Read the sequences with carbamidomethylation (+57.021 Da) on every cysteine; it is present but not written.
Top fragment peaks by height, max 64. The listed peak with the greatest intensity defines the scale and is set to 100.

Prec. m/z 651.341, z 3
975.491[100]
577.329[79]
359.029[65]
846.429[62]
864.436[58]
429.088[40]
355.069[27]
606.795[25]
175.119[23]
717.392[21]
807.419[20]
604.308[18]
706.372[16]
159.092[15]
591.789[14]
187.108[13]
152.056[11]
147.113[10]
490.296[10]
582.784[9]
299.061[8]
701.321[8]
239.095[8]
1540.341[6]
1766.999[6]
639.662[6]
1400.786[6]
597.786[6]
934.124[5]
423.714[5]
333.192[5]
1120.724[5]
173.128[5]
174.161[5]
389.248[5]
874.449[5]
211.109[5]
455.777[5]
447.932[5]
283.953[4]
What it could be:
1. [-17.0265]-QLIEHIGSNLGTESTTIR (almost certain, 99%)
Mods: cyclisation to pyroglutamate on the N-terminus | Molecular formula: C83H138N24O30 | Share of listed intensity explained: 55% | Bond coverage: 10 of 17 | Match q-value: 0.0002 | Residues whose order the peaks leave open: Q1-H5, G7-N9, T16-I17
Annotated peaks: y1 175.119, y3 389.248, y4 490.296, y5 577.329, y6 706.372, y7 807.419, y8 864.436, b5 604.308, b6 717.392, b9 975.491, y8-H2O 846.429

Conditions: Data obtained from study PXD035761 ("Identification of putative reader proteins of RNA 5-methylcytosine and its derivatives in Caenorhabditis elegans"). This one is from Caenorhabditis elegans. Sample conditions: material: whole worm lysate, RNA bait pulldown; time: gravid adult; medium: NGM plates with E. coli HB101. Digestion: trypsin. Spectrometer: Q Exactive. Multiply charged fragments may be listed at their singly charged m/z, since the data were charge-deconvoluted.